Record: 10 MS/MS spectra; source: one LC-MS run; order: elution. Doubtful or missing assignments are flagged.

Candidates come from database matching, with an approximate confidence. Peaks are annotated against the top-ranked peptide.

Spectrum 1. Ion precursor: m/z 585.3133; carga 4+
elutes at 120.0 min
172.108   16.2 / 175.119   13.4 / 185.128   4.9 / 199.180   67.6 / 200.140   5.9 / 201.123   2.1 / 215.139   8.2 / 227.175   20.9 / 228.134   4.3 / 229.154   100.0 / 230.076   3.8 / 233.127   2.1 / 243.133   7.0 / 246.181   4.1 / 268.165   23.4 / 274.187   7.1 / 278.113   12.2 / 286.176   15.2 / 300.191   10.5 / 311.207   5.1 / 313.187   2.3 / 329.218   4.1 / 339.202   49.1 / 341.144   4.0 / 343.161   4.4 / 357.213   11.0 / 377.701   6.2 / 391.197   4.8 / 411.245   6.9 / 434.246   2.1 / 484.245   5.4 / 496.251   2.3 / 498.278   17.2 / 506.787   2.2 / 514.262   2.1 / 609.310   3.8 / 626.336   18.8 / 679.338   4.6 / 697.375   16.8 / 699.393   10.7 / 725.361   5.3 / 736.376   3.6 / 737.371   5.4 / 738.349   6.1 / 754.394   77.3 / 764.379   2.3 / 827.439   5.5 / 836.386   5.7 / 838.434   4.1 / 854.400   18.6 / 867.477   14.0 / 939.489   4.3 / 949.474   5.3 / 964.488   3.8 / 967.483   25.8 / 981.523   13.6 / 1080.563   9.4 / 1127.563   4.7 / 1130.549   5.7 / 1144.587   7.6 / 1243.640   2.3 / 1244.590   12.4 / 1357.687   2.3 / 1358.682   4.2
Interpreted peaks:
| m/z | ion |
|---|---|
| 175.119 | y1 |
| 199.180 | a2 |
| 200.140 | NL-CO internal |
| 215.139 | LE-CO internal |
| 227.175 | b2 |
| 228.134 | NL internal |
| 233.127 | y6³⁺ |
| 243.133 | LE internal |
| 274.187 | y2 |
| 278.113 | YN internal |
| 341.144 | PNE internal |
| 377.701 | y7²⁺ |
| 391.197 | IYN internal |
| 411.245 | y3 |
| 434.246 | y8²⁺ |
| 498.278 | y4 |
| 514.262 | EEVR internal |
| 609.310 | y5-NH3 |
| 626.336 | y5 |
| 697.375 | y6 |
| 737.371 | y7-NH3 |
| 754.394 | y7 |
| 867.477 | y8 |
| 964.488 | y9-NH3 |
| 981.523 | y9 |
| 1080.563 | b9 |
| 1127.563 | y10-NH3 |
| 1144.587 | y10 |
Call: ILEEVRPNEIYNLGAQSHVR as its M+1 isotope
Estimated confidence: high, 99%
Share of listed intensity explained: 48% | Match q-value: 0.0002 | Observed mass: 2337.224 Da (M+1 peak)

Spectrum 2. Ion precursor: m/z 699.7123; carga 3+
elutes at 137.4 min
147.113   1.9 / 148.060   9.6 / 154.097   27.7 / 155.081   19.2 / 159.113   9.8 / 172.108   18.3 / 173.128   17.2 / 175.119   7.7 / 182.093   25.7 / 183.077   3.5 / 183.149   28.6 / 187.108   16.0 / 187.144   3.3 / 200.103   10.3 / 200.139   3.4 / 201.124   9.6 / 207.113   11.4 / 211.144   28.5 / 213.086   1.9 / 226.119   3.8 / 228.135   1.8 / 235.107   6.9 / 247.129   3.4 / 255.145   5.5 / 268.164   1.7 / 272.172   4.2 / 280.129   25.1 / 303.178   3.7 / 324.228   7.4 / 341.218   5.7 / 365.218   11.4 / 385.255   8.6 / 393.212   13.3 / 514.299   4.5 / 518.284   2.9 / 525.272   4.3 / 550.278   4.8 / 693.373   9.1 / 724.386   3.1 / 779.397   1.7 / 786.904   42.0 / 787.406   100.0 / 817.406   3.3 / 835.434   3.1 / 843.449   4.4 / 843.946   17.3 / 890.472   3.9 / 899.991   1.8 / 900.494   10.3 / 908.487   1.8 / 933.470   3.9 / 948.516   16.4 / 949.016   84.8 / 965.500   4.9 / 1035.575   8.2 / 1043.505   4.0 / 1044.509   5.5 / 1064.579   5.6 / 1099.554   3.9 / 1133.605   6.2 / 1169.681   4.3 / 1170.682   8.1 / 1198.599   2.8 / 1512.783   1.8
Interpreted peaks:
| m/z | ion |
|---|---|
| 172.108 | a2 |
| 175.119 | y1 |
| 182.093 | b2-H2O |
| 183.077 | b2-NH3 |
| 200.103 | b2 |
| 255.145 | y2-NH3 |
| 272.172 | y2 |
| 280.129 | b3-NH3 |
| 324.228 | PLL internal |
| 385.255 | y3 |
| 393.212 | b4-NH3 |
| 514.299 | y4 |
| 693.373 | p-NH3³⁺ |
| 786.904 | y13²⁺ |
| 787.406 | y13²⁺ iso1 |
| 817.406 | y7 |
| 843.449 | y14²⁺ |
| 843.946 | y14²⁺ iso1 |
| 899.991 | y15²⁺ |
| 900.494 | y15²⁺ iso1 |
| 948.516 | y16²⁺ |
| 949.016 | y16²⁺ iso1 |
| 1043.505 | y9 |
| 1044.509 | y9 iso1 |
Call: QAPLLPLYRPESSEELPR as its M+2 isotope
Estimated confidence: high, 99%
Share of listed intensity explained: 59% | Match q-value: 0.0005 | Observed mass: 2096.115 Da (M+2 peak)

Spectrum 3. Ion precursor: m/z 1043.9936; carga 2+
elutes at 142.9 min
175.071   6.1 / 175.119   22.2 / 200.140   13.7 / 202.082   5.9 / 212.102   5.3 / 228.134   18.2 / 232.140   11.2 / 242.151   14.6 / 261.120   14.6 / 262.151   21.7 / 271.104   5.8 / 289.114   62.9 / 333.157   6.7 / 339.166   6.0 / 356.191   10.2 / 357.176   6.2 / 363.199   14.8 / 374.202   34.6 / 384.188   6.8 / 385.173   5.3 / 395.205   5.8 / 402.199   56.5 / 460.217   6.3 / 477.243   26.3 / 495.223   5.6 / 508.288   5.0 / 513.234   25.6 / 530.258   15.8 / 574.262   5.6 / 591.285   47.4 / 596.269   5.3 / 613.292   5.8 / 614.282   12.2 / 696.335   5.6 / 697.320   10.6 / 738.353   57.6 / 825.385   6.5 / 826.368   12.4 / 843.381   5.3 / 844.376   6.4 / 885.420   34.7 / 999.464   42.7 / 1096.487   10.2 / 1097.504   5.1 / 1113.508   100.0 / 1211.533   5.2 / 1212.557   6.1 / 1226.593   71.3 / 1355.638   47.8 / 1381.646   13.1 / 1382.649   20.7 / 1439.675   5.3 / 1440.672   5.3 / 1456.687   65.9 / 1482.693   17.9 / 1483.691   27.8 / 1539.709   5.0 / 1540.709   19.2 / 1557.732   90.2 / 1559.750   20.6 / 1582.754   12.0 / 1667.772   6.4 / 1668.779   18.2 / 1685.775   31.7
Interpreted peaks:
| m/z | ion |
|---|---|
| 175.119 | y1 |
| 232.140 | y2 |
| 395.205 | y3 |
| 508.288 | y4 |
| 1211.533 | y10 |
| 1381.646 | y12 |
| 1382.649 | y12 iso1 |
| 1482.693 | y13 |
| 1483.691 | y13 iso1 |
Call: TAFGQVTGLEDNTEDIYGR as its M+1 isotope
Estimated confidence: medium, 75%
Observed mass: 2085.973 Da (M+1 peak)

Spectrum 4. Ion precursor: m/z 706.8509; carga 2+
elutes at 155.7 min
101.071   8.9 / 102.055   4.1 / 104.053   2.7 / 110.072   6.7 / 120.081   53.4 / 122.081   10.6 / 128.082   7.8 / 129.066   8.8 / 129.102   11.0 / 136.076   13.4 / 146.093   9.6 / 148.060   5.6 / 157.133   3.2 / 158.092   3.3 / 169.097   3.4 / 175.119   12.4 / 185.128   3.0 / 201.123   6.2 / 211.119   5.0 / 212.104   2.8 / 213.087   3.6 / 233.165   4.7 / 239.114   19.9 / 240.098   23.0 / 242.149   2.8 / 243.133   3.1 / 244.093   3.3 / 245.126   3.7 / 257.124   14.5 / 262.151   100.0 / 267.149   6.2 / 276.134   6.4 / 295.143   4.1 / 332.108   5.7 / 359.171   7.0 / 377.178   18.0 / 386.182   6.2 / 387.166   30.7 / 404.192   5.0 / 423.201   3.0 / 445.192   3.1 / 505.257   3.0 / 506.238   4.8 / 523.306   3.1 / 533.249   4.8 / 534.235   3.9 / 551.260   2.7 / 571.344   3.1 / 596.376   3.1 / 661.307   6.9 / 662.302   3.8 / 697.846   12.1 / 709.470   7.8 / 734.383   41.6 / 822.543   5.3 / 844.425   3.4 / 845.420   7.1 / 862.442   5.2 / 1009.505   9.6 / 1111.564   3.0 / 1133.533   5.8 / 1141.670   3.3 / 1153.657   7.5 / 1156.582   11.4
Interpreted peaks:
| m/z | ion |
|---|---|
| 101.071 | a1 |
| 120.081 | imm F |
| 158.092 | y1-NH3 |
| 175.119 | y1 |
| 239.114 | b2-H2O |
| 240.098 | b2-NH3 |
| 245.126 | y2-NH3 |
| 257.124 | b2 |
| 262.151 | y2 |
| 267.149 | FF-CO internal |
| 276.134 | QF internal |
| 295.143 | FF internal |
| 359.171 | y3-H2O |
| 377.178 | y3 |
| 386.182 | b3-H2O |
| 387.166 | b3-NH3 |
| 404.192 | b3 |
| 423.201 | QFF internal |
| 505.257 | y8²⁺ |
| 533.249 | b4-H2O |
| 534.235 | b4-NH3 |
| 551.260 | b4 |
| 661.307 | b5-H2O |
| 697.846 | p-H2O²⁺ |
| 734.383 | y6 |
| 844.425 | y7-H2O |
| 845.420 | y7-NH3 |
| 862.442 | y7 |
| 1009.505 | y8 |
| 1133.533 | b9-H2O |
| 1156.582 | y9 |
Call: QQFFQPFIN[Deamidated]SR
Estimated confidence: high, 99%
Share of listed intensity explained: 72% | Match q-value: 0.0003 | Observed mass: 1411.687 Da

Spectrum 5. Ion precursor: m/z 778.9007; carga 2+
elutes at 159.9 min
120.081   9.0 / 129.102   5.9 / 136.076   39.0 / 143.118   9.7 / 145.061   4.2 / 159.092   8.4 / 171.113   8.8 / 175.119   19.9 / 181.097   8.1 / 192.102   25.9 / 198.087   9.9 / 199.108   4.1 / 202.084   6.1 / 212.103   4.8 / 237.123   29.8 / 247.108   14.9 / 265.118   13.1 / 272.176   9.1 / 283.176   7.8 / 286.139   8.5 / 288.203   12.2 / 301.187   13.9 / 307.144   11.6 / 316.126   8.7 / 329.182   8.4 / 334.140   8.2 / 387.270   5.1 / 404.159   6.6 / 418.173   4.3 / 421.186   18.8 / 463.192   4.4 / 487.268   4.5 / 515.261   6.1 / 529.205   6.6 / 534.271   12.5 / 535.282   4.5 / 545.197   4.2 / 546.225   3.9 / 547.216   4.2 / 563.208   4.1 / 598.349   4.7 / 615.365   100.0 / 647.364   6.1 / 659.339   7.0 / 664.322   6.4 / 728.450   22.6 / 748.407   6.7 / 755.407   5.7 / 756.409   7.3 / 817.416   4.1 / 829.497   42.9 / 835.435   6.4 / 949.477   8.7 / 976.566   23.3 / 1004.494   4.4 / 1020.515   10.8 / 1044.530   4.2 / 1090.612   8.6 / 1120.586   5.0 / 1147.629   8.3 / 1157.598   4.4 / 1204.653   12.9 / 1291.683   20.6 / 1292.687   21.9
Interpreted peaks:
| m/z | ion |
|---|---|
| 120.081 | imm F |
| 136.076 | imm Y |
| 145.061 | SG internal |
| 175.119 | y1 |
| 202.084 | SGG internal |
| 237.123 | a2 |
| 247.108 | b2-H2O |
| 265.118 | b2 |
| 288.203 | y2 |
| 316.126 | SGGN internal |
| 334.140 | b3-H2O |
| 387.270 | y3 |
| 563.208 | b6-NH3 |
| 615.365 | y5 |
| 728.450 | y6 |
| 829.497 | y7 |
| 976.566 | y8 |
| 1090.612 | y9 |
| 1147.629 | y10 |
| 1204.653 | y11 |
| 1291.683 | y12 |
| 1292.687 | y12 iso1 |
Call: YTSGGNFTIPMVIR as its M+1 isotope
Estimated confidence: high, 99%
Share of listed intensity explained: 58% | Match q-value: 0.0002 | Observed mass: 1555.787 Da (M+1 peak)

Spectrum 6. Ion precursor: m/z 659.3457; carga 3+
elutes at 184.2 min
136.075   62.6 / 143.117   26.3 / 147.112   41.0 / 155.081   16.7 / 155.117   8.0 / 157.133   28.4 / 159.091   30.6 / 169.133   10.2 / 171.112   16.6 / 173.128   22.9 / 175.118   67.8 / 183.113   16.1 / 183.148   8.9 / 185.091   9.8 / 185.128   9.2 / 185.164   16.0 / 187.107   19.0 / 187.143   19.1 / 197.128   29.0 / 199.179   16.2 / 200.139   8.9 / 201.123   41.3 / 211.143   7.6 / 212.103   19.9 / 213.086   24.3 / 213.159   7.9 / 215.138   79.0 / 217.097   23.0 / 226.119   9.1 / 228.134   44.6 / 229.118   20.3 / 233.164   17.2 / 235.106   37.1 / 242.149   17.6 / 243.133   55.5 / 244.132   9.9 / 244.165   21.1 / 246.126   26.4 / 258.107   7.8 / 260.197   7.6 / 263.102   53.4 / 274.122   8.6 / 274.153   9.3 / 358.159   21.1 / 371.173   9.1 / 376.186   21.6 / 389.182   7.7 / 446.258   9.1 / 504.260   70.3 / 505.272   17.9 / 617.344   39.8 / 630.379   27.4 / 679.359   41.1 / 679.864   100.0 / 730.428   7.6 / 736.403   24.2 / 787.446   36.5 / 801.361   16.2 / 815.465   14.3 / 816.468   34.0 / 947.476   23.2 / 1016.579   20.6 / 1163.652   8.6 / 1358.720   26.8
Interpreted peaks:
| m/z | ion |
|---|---|
| 175.118 | y1 |
| 201.123 | a2 |
| 229.118 | b2 |
| 504.260 | y4 |
| 617.344 | y5 |
| 730.428 | y6 |
| 787.446 | y7 |
| 947.476 | y8 |
Call: LN[Deamidated]VTSVLEATC[Carbamidomethyl]GILPTMR
Estimated confidence: medium, 75%
Other possibilities: LNVTSVLEATC[Carbamidomethyl]GILPTMR as its M+1 isotope [very low, 15%]
Observed mass: 1975.015 Da

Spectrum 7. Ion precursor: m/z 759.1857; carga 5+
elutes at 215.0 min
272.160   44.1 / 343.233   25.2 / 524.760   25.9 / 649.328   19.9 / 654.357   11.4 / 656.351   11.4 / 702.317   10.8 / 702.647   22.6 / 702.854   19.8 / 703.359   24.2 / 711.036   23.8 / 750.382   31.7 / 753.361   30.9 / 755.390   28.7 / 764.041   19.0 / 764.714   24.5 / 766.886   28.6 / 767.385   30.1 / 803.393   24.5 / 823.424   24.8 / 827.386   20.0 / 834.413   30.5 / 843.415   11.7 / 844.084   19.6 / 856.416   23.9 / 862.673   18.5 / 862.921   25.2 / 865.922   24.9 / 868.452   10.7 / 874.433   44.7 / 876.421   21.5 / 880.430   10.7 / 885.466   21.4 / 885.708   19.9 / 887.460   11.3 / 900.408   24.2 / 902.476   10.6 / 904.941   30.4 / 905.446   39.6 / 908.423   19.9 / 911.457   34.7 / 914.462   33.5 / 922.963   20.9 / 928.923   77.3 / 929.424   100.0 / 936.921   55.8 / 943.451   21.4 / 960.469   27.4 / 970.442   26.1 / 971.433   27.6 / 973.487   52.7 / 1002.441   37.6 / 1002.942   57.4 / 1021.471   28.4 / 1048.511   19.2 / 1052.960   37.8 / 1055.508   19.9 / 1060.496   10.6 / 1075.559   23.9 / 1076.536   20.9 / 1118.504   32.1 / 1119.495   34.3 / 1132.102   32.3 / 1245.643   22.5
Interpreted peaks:
| m/z | ion |
|---|---|
| 343.233 | y3 |
| 524.760 | y8²⁺ |
| 649.328 | b16³⁺ |
| 702.854 | b12²⁺ |
| 703.359 | b12²⁺ iso1 |
| 750.382 | y13²⁺ |
| 764.041 | b19³⁺ |
| 766.886 | b13²⁺ |
| 767.385 | b13²⁺ iso1 |
| 823.424 | b14²⁺ |
| 865.922 | y15²⁺ |
| 904.941 | b15²⁺ |
| 905.446 | b15²⁺ iso1 |
| 911.457 | y7 |
| 914.462 | b24³⁺ |
| 973.487 | b16²⁺ |
| 1048.511 | y8 |
Call: HDITEPIRVEVDQIYHLAC[Carbamidomethyl]PASPVHYQYNPVK as its M+3 isotope
Estimated confidence: fairly high, 90%
Share of listed intensity explained: 27% | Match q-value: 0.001 | Observed mass: 3790.892 Da (M+3 peak)

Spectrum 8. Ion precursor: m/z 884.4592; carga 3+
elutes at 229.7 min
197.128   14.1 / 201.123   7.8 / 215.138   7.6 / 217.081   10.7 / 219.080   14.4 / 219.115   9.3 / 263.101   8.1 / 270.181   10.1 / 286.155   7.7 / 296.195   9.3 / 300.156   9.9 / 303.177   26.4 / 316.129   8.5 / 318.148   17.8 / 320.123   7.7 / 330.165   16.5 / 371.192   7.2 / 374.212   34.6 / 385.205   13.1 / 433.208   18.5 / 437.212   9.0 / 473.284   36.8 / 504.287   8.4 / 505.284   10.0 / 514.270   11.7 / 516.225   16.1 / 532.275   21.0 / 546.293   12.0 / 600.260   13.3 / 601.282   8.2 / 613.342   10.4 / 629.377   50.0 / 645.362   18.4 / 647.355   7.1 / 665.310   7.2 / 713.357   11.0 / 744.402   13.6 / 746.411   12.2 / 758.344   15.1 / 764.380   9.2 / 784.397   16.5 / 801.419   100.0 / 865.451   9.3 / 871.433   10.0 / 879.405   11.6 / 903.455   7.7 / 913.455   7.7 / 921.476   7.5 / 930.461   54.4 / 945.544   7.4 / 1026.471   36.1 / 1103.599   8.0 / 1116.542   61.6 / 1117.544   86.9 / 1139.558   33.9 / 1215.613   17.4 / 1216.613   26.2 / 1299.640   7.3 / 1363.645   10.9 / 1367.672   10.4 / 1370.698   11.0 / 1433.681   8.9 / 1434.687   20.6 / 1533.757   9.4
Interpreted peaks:
| m/z | ion |
|---|---|
| 197.128 | PV internal |
| 215.138 | IT internal |
| 219.080 | AM[Oxidation] internal |
| 263.101 | DF internal |
| 270.181 | b3 |
| 286.155 | y3-NH3 |
| 296.195 | PVV internal |
| 303.177 | y3 |
| 316.129 | WE internal |
| 318.148 | VAM[Oxidation] internal |
| 371.192 | SSPV internal |
| 374.212 | y4 |
| 385.205 | b4 |
| 473.284 | y5 |
| 514.270 | b5-H2O |
| 532.275 | b5 |
| 629.377 | y7 |
| 645.362 | b6 |
| 744.402 | y8 |
| 746.411 | b7 |
| 784.397 | y9-NH3 |
| 801.419 | y9 |
| 930.461 | y10 |
| 1116.542 | y11 |
| 1117.544 | y11 iso1 |
| 1215.613 | y12 |
| 1216.613 | y12 iso1 |
| 1433.681 | y14 |
| 1434.687 | y14 iso1 |
Call: GLVDFITSSPVVAM[Oxidation]VWEGDGVVAGAR as its M+3 isotope
Estimated confidence: high, 99%
Share of listed intensity explained: 64% | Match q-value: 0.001 | Observed mass: 2650.356 Da (M+3 peak)

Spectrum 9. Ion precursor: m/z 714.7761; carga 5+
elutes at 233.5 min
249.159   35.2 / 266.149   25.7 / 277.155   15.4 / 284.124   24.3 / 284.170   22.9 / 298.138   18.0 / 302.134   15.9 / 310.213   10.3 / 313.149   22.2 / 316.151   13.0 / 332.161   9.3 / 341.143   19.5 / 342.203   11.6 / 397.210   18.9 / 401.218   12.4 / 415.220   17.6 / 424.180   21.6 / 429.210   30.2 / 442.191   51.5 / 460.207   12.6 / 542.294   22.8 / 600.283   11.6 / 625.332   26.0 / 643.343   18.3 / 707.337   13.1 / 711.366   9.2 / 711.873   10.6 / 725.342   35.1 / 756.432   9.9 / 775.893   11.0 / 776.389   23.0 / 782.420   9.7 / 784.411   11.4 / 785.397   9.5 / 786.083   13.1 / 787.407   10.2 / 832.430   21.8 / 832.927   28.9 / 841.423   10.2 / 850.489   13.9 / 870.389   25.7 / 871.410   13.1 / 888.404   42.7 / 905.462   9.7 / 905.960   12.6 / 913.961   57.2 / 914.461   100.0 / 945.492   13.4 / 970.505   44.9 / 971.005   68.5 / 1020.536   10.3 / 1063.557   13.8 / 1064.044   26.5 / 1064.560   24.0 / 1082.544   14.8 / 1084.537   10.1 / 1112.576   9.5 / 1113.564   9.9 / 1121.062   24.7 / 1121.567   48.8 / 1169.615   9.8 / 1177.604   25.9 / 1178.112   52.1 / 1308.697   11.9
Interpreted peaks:
| m/z | ion |
|---|---|
| 266.149 | PPA internal |
| 284.170 | y2 |
| 302.134 | DSV internal |
| 341.143 | b4-H2O |
| 429.210 | PPAY internal |
| 442.191 | b5-H2O |
| 460.207 | b5 |
| 542.294 | PPAYI internal |
| 643.343 | PPAYIT internal |
| 707.337 | b8-H2O |
| 711.366 | p-NH3⁵⁺ |
| 711.873 | y11²⁺ |
| 725.342 | b8 |
| 776.389 | y12²⁺ |
| 832.927 | y13²⁺ |
| 870.389 | b9-H2O |
| 888.404 | b9 |
| 905.462 | y14-H2O²⁺ |
| 905.960 | y14-NH3²⁺ |
| 914.461 | y14²⁺ |
| 945.492 | y7 |
| 971.005 | y15²⁺ |
| 1020.536 | y16²⁺ |
| 1064.044 | y17²⁺ |
| 1064.560 | y8-H2O |
| 1082.544 | y8 |
| 1084.537 | b11-H2O |
| 1112.576 | y18-H2O²⁺ |
| 1121.567 | y18²⁺ |
| 1169.615 | y19-NH3²⁺ |
| 1178.112 | y19²⁺ |
Call: ETGATPPAYITILDSVIYLEN[Deamidated]PKHYEKQLHK
Estimated confidence: low, 40%
Other possibilities: ETGATPPAYITILDSVIYLENPKHYEKQ[Deamidated]LHK [very low, 35%]
Observed mass: 3568.844 Da

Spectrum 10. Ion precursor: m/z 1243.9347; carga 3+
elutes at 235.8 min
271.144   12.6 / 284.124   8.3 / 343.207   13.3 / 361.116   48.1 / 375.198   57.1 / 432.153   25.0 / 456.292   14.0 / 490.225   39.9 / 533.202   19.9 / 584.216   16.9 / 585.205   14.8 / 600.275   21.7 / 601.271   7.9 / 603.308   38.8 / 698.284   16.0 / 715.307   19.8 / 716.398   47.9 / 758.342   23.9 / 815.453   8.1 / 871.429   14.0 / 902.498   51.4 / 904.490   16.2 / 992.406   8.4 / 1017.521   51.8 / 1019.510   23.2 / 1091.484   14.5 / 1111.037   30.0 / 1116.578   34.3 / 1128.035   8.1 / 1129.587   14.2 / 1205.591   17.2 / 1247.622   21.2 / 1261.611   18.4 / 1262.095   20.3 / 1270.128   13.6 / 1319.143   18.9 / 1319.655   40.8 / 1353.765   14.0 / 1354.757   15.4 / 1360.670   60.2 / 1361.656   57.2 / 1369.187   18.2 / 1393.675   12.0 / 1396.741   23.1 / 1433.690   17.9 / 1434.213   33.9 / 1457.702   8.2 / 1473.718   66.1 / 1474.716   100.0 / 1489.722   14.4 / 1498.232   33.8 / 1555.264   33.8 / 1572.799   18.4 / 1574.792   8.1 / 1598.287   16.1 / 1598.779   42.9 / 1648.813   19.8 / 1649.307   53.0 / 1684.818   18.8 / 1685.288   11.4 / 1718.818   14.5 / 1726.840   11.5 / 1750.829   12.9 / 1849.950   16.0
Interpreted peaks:
| m/z | ion |
|---|---|
| 361.116 | b3 |
| 375.198 | y3 |
| 432.153 | b4 |
| 490.225 | y4 |
| 533.202 | b5 |
| 603.308 | y5 |
| 715.307 | b7-H2O |
| 716.398 | y6 |
| 815.453 | y7 |
| 902.498 | y8 |
| 1017.521 | y9 |
| 1116.578 | y10 |
| 1128.035 | y19²⁺ |
| 1261.611 | y21-NH3²⁺ |
| 1270.128 | y21²⁺ |
| 1319.655 | y22²⁺ |
| 1360.670 | y12 |
| 1369.187 | y23²⁺ |
| 1433.690 | y24²⁺ |
| 1473.718 | b13 |
| 1474.716 | b13 iso1 |
| 1489.722 | y25-NH3²⁺ |
| 1498.232 | y25²⁺ |
| 1572.799 | y14 |
| 1598.287 | y27²⁺ |
| 1598.779 | y27²⁺ iso1 |
| 1648.813 | y28²⁺ |
| 1649.307 | y28²⁺ iso1 |
Call: DNMATSIEEVVQRPFN[Deamidated]YC[Carbamidomethyl]VIDEVDSVLIDEAR as its M+2 isotope
Estimated confidence: low, 55%
Other possibilities: DNMATSIEEVVQ[Deamidated]RPFNYC[Carbamidomethyl]VIDEVDSVLIDEAR as its M+2 isotope [very low, 35%]
Observed mass: 3728.782 Da (M+2 peak)

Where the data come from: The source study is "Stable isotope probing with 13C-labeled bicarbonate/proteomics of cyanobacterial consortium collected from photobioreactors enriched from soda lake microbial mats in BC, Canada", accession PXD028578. Stable isotope probing with 13C-bicarbonate combined with metaproteomics was used to follow carbon transfer from the cyanobacterium Candidatus Phormidium alkaliphilum to heterotrophic members of an alkaliphilic soda-lake consortium. Cultures from a stirred photobioreactor received 2% 13C bicarbonate under a 16:8 h light:dark cycle. Samples were taken initially and at the end of each day and night over two days. The sample: organism: cyanobacterial consortium (Candidatus Phormidium alkaliphilum with heterotrophic bacteria); material: cell pellet; treatment: 13C-bicarbonate (2% 13C); setting: stirred photobioreactor, 16:8 h light:dark. Cleaved with trypsin. Acquired on Q Exactive with HCD.